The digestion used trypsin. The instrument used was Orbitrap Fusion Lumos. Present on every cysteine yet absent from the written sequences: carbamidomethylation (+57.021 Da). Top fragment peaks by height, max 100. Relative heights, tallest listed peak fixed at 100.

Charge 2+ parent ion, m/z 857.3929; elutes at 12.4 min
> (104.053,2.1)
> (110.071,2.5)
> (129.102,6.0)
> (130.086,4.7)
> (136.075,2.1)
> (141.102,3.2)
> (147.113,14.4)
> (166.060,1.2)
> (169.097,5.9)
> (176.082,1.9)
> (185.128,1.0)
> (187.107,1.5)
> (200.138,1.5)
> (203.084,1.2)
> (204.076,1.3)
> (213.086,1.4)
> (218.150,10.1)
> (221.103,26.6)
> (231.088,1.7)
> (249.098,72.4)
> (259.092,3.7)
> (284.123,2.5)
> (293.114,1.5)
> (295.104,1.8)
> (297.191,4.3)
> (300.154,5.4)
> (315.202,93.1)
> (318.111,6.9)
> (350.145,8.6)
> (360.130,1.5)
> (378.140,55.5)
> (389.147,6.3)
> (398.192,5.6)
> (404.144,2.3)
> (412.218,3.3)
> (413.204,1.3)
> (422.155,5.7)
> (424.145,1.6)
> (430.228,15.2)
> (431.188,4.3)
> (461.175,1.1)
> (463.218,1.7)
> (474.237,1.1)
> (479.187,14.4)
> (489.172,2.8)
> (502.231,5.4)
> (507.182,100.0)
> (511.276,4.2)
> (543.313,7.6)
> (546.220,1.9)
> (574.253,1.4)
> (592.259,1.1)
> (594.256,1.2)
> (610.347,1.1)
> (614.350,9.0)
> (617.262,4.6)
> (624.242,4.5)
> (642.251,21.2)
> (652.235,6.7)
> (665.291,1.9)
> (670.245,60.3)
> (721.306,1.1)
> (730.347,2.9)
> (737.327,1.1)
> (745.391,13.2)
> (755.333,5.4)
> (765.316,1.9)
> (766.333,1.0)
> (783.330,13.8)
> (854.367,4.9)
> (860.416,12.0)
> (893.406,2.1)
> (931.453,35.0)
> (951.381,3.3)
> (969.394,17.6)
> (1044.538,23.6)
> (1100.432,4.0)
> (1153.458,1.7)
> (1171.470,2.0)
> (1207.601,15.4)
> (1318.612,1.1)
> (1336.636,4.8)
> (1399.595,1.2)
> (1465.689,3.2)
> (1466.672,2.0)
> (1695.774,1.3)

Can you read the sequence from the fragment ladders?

Neutral mass 1712.771 Da (precursor m/z 857.3929, 2+).

y-ion ladder, read starting at the C-terminus, from H2O plus a proton (19.018):
y1 147.113: +128.095 = K
y2 218.150: +71.037 = A
y3 315.202: +97.052 = P
y4 430.228: +115.026 = D
y5 543.313: +113.085 = L/I
y6 614.350: +71.037 = A
y7 745.391: +131.041 = M
y8 860.416: +115.025 = D
y9 931.453: +71.037 = A
y10 1044.538: +113.085 = L/I
y11 1207.601: +163.063 = Y
y12 1336.636: +129.035 = E
y13 1465.689: +129.053 = E
Difference between MH+ and the last y ion: 248.09 = a mass that would fit M(+15.99) + T

Take a proton (1.007) as the start and read the b series from the N-terminus:
b2 249.098: +248.091 = a mass that would fit M(+15.99) + T
b3 378.140: +129.042 = E
b4 507.182: +129.042 = E
b5 670.245: +163.063 = Y
b6 783.330: +113.085 = L/I
b7 854.367: +71.037 = A
b8 969.394: +115.027 = D
b9 1100.432: +131.038 = M
b10 1171.470: +71.038 = A

Partial sequence: [248.091 Da]EEYLADMALDPAK. Each L may be isoleucine.

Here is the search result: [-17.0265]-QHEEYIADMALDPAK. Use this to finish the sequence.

248.091: [-17.0265]-QH, 248.091 by calculation
Its calculated mass is 1712.772 Da, and the precursor gives 1712.771.

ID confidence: 99%
Assignments: 104.05 is immonium M | 110.07 is immonium H | 129.10 is y1-H2O | 130.09 is y1-NH3 | 136.08 is immonium Y | 141.10 is int(PA-CO) | 147.11 is y1 | 169.10 is int(PA) | 185.13 is int(IA) | 200.14 is y2-H2O | 203.08 is int(MA) | 213.09 is int(DP) | 218.15 is y2 | 221.10 is a2 | 231.09 is b2-H2O | 249.10 is b2 | 259.09 is int(EE) | 284.12 is int(DPA) | 293.11 is int(EY) | 297.19 is y3-H2O | 300.15 is int(IAD) | 315.20 is y3 | 318.11 is int(ADM) | 350.15 is a3 | 360.13 is b3-H2O | 378.14 is b3 | 389.15 is int(ADMA) | 404.14 is int(EEY-H2O) | 412.22 is y4-H2O | 413.20 is y4-NH3 | 422.16 is int(EEY) | 430.23 is y4 | 463.22 is int(YIAD) | 479.19 is a4 | 489.17 is b4-H2O | 507.18 is b4 | 543.31 is y5 | 614.35 is y6 | 642.25 is a5 | 652.24 is b5-H2O | 670.25 is b5 | 745.39 is y7 | 755.33 is a6 | 765.32 is b6-H2O | 783.33 is b6 | 854.37 is b7 | 860.42 is y8 | 931.45 is y9 | 951.38 is b8-H2O | 969.39 is b8 | 1044.54 is y10 | 1100.43 is b9 | 1153.46 is b10-H2O | 1171.47 is b10 | 1207.60 is y11 | 1336.64 is y12 | 1465.69 is y13